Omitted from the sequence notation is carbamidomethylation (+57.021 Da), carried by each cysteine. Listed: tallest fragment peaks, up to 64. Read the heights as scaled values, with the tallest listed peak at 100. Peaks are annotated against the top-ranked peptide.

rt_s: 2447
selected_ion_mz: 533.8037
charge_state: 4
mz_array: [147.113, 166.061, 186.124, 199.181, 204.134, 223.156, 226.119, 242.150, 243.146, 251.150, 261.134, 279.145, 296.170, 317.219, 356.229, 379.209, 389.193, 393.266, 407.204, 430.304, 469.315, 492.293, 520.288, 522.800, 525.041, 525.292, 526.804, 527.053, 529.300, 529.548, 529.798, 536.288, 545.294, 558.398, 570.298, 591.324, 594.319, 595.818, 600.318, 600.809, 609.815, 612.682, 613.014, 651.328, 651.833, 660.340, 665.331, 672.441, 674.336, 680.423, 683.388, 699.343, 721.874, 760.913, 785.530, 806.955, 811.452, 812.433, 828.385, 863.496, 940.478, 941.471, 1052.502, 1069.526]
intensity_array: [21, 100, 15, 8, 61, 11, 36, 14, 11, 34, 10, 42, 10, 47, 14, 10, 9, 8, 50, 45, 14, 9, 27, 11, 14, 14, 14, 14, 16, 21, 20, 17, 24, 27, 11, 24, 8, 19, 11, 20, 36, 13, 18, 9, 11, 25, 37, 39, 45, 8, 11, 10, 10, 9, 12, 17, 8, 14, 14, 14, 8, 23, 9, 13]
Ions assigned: {"y1": 147.113, "b1": 166.061, "y2-H2O": 186.124, "y2": 204.134, "int. LQ": 242.150, "int. NK": 243.146, "a2": 251.150, "b2-H2O": 261.134, "b2": 279.145, "b5++": 296.170, "y3": 317.219, "int. LNK": 356.229, "a3": 379.209, "b3-H2O": 389.193, "y7++": 393.266, "b3": 407.204, "y4": 430.304, "int. LNKL": 469.315, "a4": 492.293, "b4": 520.288, "prec-H2O++++": 529.300, "prec-NH3++++": 529.548, "prec-NH3++++ iso1": 529.798, "b9-H2O++": 536.288, "b9++": 545.294, "y5": 558.398, "b5": 591.324, "b10-H2O++": 600.809, "b10++": 609.815, "b11-H2O++": 665.331, "y6": 672.441, "b11++": 674.336, "b12-H2O++": 721.874, "y7": 785.530, "y14++": 806.955, "y15++": 863.496}
Interpretation: [Formyl]-HLQLAIRNDEELNKLLGK - 85%
Modified residues: formylation on the N-terminus; Monoisotopic mass: 2131.1750 Da; Explained intensity: 71%; Bond coverage: 14 of 17; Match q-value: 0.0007; Order not fixed by the main ion series: I6-D9

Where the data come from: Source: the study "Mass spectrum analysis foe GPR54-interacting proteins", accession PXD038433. Material from Mus musculus was analysed. Experimental condition: strain: RAW264.7; material: macrophage cell line whole-cell lysate; time: 20 minutes; extract: anti-Gpr54 immunoprecipitation, on-bead tryptic digest. Proteolysis: trypsin. Instrument = Q Exactive; fragmentation = HCD.